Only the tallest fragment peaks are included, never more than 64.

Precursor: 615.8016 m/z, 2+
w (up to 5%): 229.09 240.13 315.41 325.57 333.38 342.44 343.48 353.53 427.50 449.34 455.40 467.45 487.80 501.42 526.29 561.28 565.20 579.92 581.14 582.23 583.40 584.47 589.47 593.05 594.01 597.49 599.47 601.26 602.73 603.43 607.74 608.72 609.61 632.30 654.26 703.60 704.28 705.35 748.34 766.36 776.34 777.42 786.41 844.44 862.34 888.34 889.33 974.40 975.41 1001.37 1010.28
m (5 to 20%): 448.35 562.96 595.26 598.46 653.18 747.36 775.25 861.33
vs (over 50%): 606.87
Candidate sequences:
1) QQINDALDEGK, 99%
Modifications: none; Calculated monoisotopic mass: 1229.5888 Da; Precursor mass error: -0.1 ppm; Matched intensity: 57%; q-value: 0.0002; From protein: Uncharacterized protein (BEMITA_LOCUS12026, A0A9P0AK88); Protein positions: 15-25; Species: Bemisia tabaci; Order not fixed by the main ion series: L7-K11
Identified fragments:
ion	m/z
y9^2	487.80
y5	561.28
b5-NH3	582.23
b5-NH3 isotope	583.40
parent-H2O^2	606.87
y6	632.30
b6-NH3	653.18
b6-NH3 isotope	654.26
y7	747.36
y7 isotope	748.34
b7-NH3	766.36
y8	861.33
y8 isotope	862.34
y9	974.40
y9 isotope	975.41

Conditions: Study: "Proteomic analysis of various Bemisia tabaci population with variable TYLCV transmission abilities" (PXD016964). The sample is from Bemisia tabaci. Recorded for this sample: material: whole adult insects; medium: cotton seedlings. Protein digestion was performed with trypsin. Note that the instrument was LTQ Orbitrap Velos. Expect fragment mass errors of up to 0.5 m/z.